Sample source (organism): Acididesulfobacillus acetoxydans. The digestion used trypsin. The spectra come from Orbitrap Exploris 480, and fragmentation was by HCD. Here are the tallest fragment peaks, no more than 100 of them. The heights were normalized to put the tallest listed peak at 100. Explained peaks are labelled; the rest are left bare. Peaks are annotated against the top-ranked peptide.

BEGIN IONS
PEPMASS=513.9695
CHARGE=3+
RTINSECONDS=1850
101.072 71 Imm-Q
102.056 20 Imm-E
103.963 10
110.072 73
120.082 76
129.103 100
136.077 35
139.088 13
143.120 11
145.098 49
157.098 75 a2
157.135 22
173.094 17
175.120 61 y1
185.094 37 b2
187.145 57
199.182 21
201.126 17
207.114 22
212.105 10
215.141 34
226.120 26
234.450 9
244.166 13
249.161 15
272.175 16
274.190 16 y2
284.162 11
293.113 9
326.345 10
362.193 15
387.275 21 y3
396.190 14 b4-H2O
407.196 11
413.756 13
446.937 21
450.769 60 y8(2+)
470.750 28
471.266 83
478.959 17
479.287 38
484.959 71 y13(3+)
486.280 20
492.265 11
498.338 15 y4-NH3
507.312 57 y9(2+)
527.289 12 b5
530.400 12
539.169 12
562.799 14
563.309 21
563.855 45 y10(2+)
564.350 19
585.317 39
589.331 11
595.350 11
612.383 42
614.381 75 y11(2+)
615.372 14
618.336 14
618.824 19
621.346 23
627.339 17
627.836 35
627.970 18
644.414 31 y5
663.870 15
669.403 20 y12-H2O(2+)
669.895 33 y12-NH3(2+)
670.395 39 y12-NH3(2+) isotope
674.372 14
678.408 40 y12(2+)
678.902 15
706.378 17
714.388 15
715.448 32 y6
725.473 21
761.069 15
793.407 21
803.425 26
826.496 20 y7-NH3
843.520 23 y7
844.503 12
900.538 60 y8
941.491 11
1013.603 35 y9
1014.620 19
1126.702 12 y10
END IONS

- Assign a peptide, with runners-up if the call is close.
  SPQTLLGQAEKLVR (99%)